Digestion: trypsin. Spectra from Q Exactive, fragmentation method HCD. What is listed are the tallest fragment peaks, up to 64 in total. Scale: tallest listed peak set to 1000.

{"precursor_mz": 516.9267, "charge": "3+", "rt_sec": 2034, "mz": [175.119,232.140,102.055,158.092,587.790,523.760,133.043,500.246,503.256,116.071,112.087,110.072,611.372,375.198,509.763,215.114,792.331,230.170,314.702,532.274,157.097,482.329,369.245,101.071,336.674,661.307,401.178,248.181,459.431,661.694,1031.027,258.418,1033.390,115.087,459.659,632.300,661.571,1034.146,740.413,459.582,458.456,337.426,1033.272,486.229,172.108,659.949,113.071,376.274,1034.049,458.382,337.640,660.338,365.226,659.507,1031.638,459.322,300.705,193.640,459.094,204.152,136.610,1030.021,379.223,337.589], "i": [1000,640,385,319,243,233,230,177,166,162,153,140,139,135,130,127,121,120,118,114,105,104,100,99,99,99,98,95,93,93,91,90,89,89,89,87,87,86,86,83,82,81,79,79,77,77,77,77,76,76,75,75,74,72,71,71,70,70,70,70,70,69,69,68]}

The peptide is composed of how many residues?
Peptide length = 10 residues.

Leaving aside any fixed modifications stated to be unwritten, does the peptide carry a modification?
Yes, this peptide has a TMT 6/10/11-plex tag on the N-terminus and carbamidomethylation on C5.

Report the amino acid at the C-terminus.
The residue is arginine (R).

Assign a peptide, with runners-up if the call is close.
{"[TMT6plex]-RIEEC[Carbamidomethyl]EQAER": 0.99}

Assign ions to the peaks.
y1 175.119; y3 375.198; y4 503.256; y5 632.300; y6 792.331; b1 2+ 193.640; b3 2+ 314.702; b4 2+ 379.223; b6 2+ 523.760; b7 2+ 587.790; y1-NH3 158.092; y4-NH3 486.229; y8-NH3 1033.390; b2-NH3 482.329; b3-NH3 611.372; b4-NH3 740.413; Imm-Q 101.071; Imm-E 102.055; Imm-R-NH3 112.087; Imm-C(cam) 133.043; tag ion 230.170